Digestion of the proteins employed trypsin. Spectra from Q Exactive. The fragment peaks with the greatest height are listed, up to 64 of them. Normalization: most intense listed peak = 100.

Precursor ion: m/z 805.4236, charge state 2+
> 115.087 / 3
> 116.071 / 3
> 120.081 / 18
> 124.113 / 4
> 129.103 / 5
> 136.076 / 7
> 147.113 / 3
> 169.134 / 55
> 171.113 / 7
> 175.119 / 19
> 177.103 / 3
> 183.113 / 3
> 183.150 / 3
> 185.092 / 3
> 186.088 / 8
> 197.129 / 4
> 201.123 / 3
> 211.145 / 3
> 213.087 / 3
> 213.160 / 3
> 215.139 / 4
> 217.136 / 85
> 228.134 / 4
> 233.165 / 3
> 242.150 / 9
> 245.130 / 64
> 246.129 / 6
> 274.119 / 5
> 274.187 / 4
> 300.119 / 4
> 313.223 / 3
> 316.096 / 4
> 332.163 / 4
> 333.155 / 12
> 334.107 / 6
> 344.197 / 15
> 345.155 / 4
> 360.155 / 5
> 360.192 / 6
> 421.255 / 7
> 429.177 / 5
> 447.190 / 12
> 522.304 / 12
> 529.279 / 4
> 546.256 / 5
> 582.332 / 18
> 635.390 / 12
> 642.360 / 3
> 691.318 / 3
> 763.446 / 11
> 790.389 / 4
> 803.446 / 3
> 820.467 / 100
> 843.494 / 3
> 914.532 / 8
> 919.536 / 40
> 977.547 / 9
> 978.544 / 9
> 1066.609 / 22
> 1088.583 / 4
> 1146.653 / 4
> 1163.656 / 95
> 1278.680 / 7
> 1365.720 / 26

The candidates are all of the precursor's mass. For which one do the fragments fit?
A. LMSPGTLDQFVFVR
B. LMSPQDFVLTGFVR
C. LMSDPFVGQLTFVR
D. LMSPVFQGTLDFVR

(C)
b and y ions matched to peaks: 7 for A, 7 for B, 18 for C and 7 for D.

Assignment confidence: 99%
Matched peaks: imm F = 120.081 | y1+ = 175.119 | DP-CO internal = 185.092 | GQ internal = 186.088 | LT-H2O internal = 197.129 | DP internal = 213.087 | LT internal = 215.139 | a2+ = 217.136 | QL internal = 242.150 | b2+ = 245.130 | y2+ = 274.187 | SDP internal = 300.119 | MSD-H2O internal = 316.096 | b3+ = 332.163 | MSD internal = 334.107 | PFV internal = 344.197 | DPF internal = 360.155 | y3+ = 421.255 | b4-H2O+ = 429.177 | b4+ = 447.190 | y4+ = 522.304 | PFVGQ internal = 529.279 | y10++ = 582.332 | y5+ = 635.390 | PFVGQL internal = 642.360 | b6+ = 691.318 | y6+ = 763.446 | b7+ = 790.389 | y7-NH3+ = 803.446 | y7+ = 820.467 | y8+ = 919.536 | y9+ = 1066.609 | y10+ = 1163.656 | y11+ = 1278.680 | y12+ = 1365.720